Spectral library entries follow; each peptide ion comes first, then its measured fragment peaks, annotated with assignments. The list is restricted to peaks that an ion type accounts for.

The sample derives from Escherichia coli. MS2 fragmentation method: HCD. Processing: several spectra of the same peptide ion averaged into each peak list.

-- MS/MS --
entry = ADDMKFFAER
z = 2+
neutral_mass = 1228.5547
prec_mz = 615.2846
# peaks
  102.0556 -- 3.1 [Imm-E]
  104.0535 -- 9.5 [Imm-M]
  120.0812 -- 7.2 [Imm-F]
  158.0929 -- 4.1 [y1-NH3]
  159.0767 -- 8.3 [a2]
  175.1194 -- 37.3 [y1]
  187.0716 -- 17.9 [b2]
  231.0617 -- 3.2 [DD internal]
  260.1428 -- 9.4 [MK internal]
  287.1358 -- 2.5 [y2-NH3]
  295.1430 -- 2.3 [FF internal]
  302.0986 -- 69.7 [b3]
  304.1623 -- 5.0 [y2]
  358.1740 -- 2.6 [y3-NH3]
  366.1828 -- 2.2 [FFA internal]
  375.1992 -- 12.0 [y3]
  390.7049 -- 3.1 [y6-NH3^2]
  399.2194 -- 10.2 [y6^2]
  433.1401 -- 2.5 [b4]
  464.7398 -- 11.4 [y7^2]
  522.2670 -- 40.1 [y4]
  579.7659 -- 6.8 [y9^2]
  606.2773 -- 2.8 [precursor-H2O^2]
  652.3101 -- 2.9 [y5-NH3]
  669.3358 -- 100.0 [y5]
  690.2927 -- 2.1 [b6-H2O]
  708.3018 -- 4.5 [b6]
  797.4310 -- 42.1 [y6]
  928.4730 -- 12.3 [y7]
  1043.4977 -- 9.6 [y8]
Conf.: almost certain, 99%